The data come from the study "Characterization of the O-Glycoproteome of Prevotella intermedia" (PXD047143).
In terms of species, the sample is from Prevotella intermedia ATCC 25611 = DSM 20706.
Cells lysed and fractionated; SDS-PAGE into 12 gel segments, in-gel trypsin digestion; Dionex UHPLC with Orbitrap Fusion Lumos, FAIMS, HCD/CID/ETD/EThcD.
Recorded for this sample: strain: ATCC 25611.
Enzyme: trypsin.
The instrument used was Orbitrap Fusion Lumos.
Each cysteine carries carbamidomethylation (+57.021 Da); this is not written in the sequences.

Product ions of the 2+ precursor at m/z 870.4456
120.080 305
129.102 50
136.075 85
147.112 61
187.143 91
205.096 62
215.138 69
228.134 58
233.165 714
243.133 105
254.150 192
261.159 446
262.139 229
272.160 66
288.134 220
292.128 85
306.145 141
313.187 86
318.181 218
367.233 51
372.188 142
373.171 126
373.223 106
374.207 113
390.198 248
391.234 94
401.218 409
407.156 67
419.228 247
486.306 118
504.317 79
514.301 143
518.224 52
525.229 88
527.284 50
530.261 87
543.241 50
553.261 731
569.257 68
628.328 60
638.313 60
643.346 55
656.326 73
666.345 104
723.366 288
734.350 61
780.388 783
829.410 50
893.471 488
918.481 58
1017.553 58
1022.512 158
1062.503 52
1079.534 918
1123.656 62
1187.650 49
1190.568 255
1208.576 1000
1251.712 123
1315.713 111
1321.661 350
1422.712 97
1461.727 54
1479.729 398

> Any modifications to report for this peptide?
No, none to report.

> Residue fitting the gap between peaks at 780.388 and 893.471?
That is a gap of 113.083, so it matches leucine or isoleucine (L/I) (residue mass 113.084).

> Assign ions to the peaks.
y1+ +K	147.112
y2+ +D	262.139
y3+ +Q	390.198
y4+ +Y	553.261
y5+ +I	666.345
y6+ +G	723.366
y7+ +G	780.388
y8+ +L	893.471
y9+ +E	1022.512
y10+ +G	1079.534
y11+ +E	1208.576
y12+ +I	1321.661
y13+ +T	1422.712
y14+ +G	1479.729
b2+ +LF	261.159
b3+ +G	318.181
b4+ +T	419.228
y1-H2O+	129.102
y3-H2O+	372.188
y3-NH3+	373.171
y10-NH3+	1062.503
y11-H2O+	1190.568
b4-H2O+	401.218
b5-H2O+	514.301
b6-H2O+	643.346
b8-H2O+	829.410
b14-NH3+	1461.727
a2+	233.165
a4+	391.234
TI-CO internal	187.143
FG internal	205.096
TI internal	215.138
LGG internal	228.134
IE internal	243.133
GTI-H2O internal	254.150
GTI internal	272.160
FGT-H2O internal	288.134
YQ internal	292.128
FGT internal	306.145
YQD internal	407.156
immonium F	120.080
immonium Y	136.075

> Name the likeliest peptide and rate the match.
* LFGTIEGELGGIYQDK: secure
Probable co-eluting peptide: LGAAIGAGLVAIGAGM[Oxidation]GIGR/2 at m/z 870.99, with b4+ 313.187, y10+ 918.481, y11+ 1017.553, y13+ 1187.650, y15+ 1315.713